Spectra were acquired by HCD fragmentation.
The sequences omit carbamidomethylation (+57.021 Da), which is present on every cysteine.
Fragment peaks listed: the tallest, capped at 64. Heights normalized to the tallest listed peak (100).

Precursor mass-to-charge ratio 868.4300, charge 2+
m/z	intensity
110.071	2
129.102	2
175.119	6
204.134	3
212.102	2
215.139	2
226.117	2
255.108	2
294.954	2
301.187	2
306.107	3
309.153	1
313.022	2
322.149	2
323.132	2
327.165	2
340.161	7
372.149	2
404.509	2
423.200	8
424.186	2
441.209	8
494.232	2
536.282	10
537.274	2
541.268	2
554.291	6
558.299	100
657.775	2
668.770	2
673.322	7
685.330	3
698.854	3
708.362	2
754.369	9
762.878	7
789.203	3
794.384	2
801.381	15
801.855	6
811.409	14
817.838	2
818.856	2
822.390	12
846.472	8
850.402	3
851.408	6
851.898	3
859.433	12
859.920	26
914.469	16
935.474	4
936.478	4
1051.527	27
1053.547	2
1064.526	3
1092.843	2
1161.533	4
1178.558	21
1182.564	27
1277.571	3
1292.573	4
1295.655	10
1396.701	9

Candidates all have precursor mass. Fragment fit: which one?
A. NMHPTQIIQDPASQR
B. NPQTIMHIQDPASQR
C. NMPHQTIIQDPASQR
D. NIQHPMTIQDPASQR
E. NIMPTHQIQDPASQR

B fits best. The counts of b and y ions that match are 9 for A, 20 for B, 9 for C, 9 for D and 9 for E.

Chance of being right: 99%
Peaks accounted for: imm(H) 110.071, y1 175.119, b2 212.102, int TI 215.139, int PQ 226.117, int PQT-H2O 309.153, b3-H2O 322.149, b3-NH3 323.132, int PQT 327.165, b3 340.161, b4-H2O 423.200, b4-NH3 424.186, b4 441.209, int HIQD 494.232, b5-H2O 536.282, y5-NH3 541.268, b5 554.291, y5 558.299, y6 673.322, b6 685.330, y12^2+ 698.854, y13-NH3^2+ 754.369, y13^2+ 762.878, y7 801.381, y14^2+ 811.409, b7 822.390, prec-H2O^2+ 859.433, prec-NH3^2+ 859.920, y8 914.469, b8 935.474, b8 M+1 936.478, y9 1051.527, b10-NH3 1161.533, b10 1178.558, y10 1182.564, y11 1295.655, y12 1396.701